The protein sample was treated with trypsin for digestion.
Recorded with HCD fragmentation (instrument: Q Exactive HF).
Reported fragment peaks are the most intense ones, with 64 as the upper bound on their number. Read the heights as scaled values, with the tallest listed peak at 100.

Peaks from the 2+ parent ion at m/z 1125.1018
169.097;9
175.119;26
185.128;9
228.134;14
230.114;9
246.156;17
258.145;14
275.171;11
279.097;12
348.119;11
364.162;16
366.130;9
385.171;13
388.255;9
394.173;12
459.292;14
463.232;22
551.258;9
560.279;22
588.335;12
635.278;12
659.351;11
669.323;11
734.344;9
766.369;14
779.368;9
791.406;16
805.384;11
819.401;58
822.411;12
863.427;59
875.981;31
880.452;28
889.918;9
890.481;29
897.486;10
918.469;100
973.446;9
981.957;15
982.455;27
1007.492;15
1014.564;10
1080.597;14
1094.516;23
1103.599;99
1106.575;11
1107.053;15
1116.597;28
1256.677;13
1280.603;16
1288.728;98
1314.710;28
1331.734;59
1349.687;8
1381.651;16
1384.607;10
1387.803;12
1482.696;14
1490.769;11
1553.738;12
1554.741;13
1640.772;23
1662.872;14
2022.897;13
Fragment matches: 275.171 y(2) +QK | 388.255 y(3) +L | 459.292 y(4) +A | 588.335 y(5) +E | 1331.734 y(12) | 897.486 y(16)²⁺ | 185.128 b(2) +LA | 819.401 b(8) | 918.469 b(9) +V | 1490.769 b(15) | 258.145 y(2)-NH3 | 1314.710 y(12)-NH3 | 791.406 a(8) | 1116.597 prec-NH3²⁺ | 228.134 int(AVG) | 364.162 int(PEH) | 463.232 int(PEHV) | 560.279 int(PEHVP)
Top hit: LAVGDPEHVPAGIYAK[+43.0058]EALQK
Est. probability: 90%
Other candidates: none in contention
Modified residues: carbamylation on K16
Molecular formula: C101H161N27O31
Theoretical neutral mass: 2248.1852 Da
Intensity explained: 34%
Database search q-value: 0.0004
Residues whose order the peaks leave open: L1-A2, V3-D5, P6-H8, P10-A15, Q20-K21